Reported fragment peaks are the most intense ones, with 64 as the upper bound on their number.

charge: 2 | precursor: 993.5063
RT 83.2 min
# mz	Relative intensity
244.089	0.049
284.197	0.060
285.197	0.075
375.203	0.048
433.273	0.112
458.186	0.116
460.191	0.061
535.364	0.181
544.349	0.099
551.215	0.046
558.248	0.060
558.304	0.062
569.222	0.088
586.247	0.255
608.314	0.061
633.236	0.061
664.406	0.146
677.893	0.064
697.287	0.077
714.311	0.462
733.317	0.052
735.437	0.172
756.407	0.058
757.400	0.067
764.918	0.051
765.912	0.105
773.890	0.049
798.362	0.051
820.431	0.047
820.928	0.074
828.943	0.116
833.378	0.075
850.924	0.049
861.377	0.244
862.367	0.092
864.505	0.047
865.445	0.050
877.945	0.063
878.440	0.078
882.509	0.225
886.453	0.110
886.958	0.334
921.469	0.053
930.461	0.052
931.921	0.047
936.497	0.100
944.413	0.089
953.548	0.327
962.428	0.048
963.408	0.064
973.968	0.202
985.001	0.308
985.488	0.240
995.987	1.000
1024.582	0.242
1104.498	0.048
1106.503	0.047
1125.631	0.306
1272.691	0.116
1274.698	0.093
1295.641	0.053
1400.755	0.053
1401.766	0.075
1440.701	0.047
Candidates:
#1 DVDQQQFTAAFAEFLKK - very strong
Modified residues: none
Chemical formula: C91H136N22O28
Calculated mass: 1984.9894 Da
Share of listed intensity explained: 54%
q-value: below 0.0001
Protein match: Small ribosomal subunit protein eS19 (BJG266_LOCUS12226, A0A815A680)
Residues the ladder does not order: D1-V2, F14-K17
Peaks accounted for:
- 458.186: b(4)
- 535.364: y(4)
- 569.222: b(5)-NH3
- 586.247: b(5)
- 664.406: y(5)
- 697.287: b(6)-NH3
- 714.311: b(6)
- 735.437: y(6)
- 756.407: y(13)-NH3^2+
- 764.918: y(13)^2+
- 820.431: y(14)-NH3^2+
- 820.928: y(14)-NH3^2+ 13C
- 828.943: y(14)^2+
- 833.378: a(7)
- 861.377: b(7)
- 864.505: y(7)-H2O
- 877.945: y(15)-NH3^2+
- 878.440: y(15)-NH3^2+ 13C
- 882.509: y(7)
- 886.453: y(15)^2+
- 944.413: b(8)-H2O
- 953.548: y(8)
- 962.428: b(8)
- 985.001: parent-NH3^2+
- 1024.582: y(9)
- 1104.498: b(10)
- 1125.631: y(10)
- 1272.691: y(11)
- 1400.755: y(12)
- 1401.766: y(12) 13C

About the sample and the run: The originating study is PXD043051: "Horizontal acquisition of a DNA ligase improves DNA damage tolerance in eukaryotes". Sample origin: Adineta vaga. Sample details: material: whole animal soluble protein extract. Cleavage enzyme: trypsin. Source instrument: timsTOF Pro.